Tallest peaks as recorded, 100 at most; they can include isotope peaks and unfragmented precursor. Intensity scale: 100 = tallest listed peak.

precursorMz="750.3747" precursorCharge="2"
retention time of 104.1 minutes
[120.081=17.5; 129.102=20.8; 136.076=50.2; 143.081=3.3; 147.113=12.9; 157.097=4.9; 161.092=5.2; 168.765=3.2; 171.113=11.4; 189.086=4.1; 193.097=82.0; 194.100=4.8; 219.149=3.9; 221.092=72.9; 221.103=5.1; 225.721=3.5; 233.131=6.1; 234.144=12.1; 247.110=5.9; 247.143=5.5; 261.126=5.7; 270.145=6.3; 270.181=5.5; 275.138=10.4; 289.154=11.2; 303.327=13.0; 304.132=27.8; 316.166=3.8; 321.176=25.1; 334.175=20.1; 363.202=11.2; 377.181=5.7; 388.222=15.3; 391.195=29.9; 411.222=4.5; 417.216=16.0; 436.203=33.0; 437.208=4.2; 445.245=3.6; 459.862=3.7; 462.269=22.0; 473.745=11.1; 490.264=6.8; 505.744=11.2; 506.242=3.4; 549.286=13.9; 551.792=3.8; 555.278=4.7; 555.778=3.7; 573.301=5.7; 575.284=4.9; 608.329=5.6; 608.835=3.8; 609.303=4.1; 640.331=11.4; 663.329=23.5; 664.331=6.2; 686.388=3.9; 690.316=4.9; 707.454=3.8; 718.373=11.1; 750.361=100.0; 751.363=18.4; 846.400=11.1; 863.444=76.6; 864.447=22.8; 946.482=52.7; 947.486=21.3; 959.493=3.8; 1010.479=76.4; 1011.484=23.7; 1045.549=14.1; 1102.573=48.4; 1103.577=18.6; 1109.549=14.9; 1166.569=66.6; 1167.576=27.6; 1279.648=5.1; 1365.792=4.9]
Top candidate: GYLGVM(+15.99)ISNIDSSK (prob. 99%)
Modifications: oxidation on M6
Chemical formula: C64H106N16O23S
Precursor error: +0.7 ppm
Intensity explained: 79%
Cleavages seen: 11 of 13
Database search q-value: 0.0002
Protein match: Serine protease (NAMH_0044, B9L778)
Position in protein: 275-288
Observed mass: 1498.735 Da
What each peak is: 129.10: y1-H2O, 136.08: Imm-Y, 147.11: y1, 157.10: GV internal, 171.11: LG internal, 193.10: a2, 194.10: a2 iso1, 221.09: b2, 233.13: M(+15.99)I-CO internal, 234.14: y2, 247.11: VM(+15.99) internal, 261.13: M(+15.99)I internal, 270.18: LGV internal, 304.13: GVM(+15.99) internal, 316.17: b3-H2O, 321.18: y3, 334.18: b3, 363.20: a4, 391.20: b4, 417.22: LGVM(+15.99) internal, 436.20: y4, 437.21: y4 iso1, 462.27: a5, 473.75: y9-CH4SO 2+, 490.26: b5, 505.74: y9 2+, 506.24: y9 2+ iso1, 549.29: y5, 555.28: y10 2+, 555.78: y10 2+ iso1, 573.30: b6-CH4SO, 608.33: y12-CH4SO 2+, 608.84: y12-CH4SO 2+ iso1, 640.33: y12 2+, 663.33: y6, 664.33: y6 iso1, 686.39: b7-CH4SO, 718.37: p-CH4SO 2+, 863.44: y8, 864.45: y8 iso1, 946.48: y9-CH4SO, 947.49: y9-CH4SO iso1, 1010.48: y9, 1011.48: y9 iso1, 1045.55: y10-CH4SO, 1102.57: y11-CH4SO, 1103.58: y11-CH4SO iso1, 1109.55: y10, 1166.57: y11, 1167.58: y11 iso1, 1279.65: y12

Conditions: The sample under study is from Nautilia sp. PV-1. Sample conditions: strain: PV-1; material: cells; genome: NZ_CP026530. Proteins were cut into peptides with trypsin. Instrument for these spectra: Q Exactive HF.